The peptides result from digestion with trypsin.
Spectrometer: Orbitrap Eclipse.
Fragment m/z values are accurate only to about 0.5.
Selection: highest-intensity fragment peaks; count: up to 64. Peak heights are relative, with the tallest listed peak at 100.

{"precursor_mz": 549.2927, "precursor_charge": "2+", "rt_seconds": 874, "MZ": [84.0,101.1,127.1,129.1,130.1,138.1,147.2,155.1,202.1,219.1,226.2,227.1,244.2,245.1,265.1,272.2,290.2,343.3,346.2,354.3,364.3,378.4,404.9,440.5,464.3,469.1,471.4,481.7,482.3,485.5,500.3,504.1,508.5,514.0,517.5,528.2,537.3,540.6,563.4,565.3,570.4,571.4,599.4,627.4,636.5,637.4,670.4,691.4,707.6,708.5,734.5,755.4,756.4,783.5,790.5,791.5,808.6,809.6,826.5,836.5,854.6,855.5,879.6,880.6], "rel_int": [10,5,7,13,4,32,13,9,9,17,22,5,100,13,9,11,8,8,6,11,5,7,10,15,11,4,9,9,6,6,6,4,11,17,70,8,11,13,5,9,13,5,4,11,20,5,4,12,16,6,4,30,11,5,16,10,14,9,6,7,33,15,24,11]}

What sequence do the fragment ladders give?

Precursor m/z = 549.2927, charge = 2+, neutral mass = 1096.571 Da.

The y series goes from the C-terminus, and its starting value is water plus a proton (19.018):
y1 147.2: +128.2 = K/Q
y2 244.2: +97.0 = P
y3 343.3: +99.1 = V
y4 471.4: +128.1 = K/Q
y5 570.4: +99.0 = V
y6 707.6: +137.2 = H
y7 808.6: +101.0 = T
y8 879.6: +71.0 = A
What remains between the final y ion and the whole peptide (MH+)? 218.0 = a gap that could be A + F, or A + M(+15.99), or M + S

From a start of one proton (1.007), the b ions read from the N-terminal end:
b2 219.1: +218.1 = a gap that could be A + F, or A + M(+15.99), or M + S
b3 290.2: +71.1 = A
b5 528.2: +238.0 = a gap that could be H + T
b6 627.4: +99.2 = V
b7 755.4: +128.0 = K/Q
b8 854.6: +99.2 = V
Spacing between the final b ion and MH+ minus water: 225.0 = a gap that could be K/Q + P

Putting the steps together: {218.1}ATHV(K/Q)VP(K/Q). This is not a full sequence.

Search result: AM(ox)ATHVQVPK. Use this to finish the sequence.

The gap of 218.1 is AM(ox), calculated 218.073.
Calculated mass 1096.570 Da; observed 1096.571 Da.

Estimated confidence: secure, 99%
Peak identities:
147.2,y1 +K
244.2,y2 +P
343.3,y3 +V
471.4,y4 +Q
570.4,y5 +V
707.6,y6 +H
354.3,y6(2+)
808.6,y7 +T
404.9,y7(2+)
879.6,y8 +A
440.5,y8(2+)
514.0,y9(2+) +M(ox)
219.1,b2 +AM(ox)
290.2,b3 +A
528.2,b5 +TH
627.4,b6 +V
755.4,b7 +Q
854.6,b8 +V
129.1,y1-H2O
226.2,y2-H2O
790.5,y7-H2O
272.2,b3-H2O
836.5,b8-H2O
500.3,a5
599.4,a6
826.5,a8
540.6,parent-H2O(2+)
571.4,y5 isotope
708.5,y6 isotope
756.4,b7 isotope
809.6,y7 isotope
855.5,b8 isotope
880.6,y8 isotope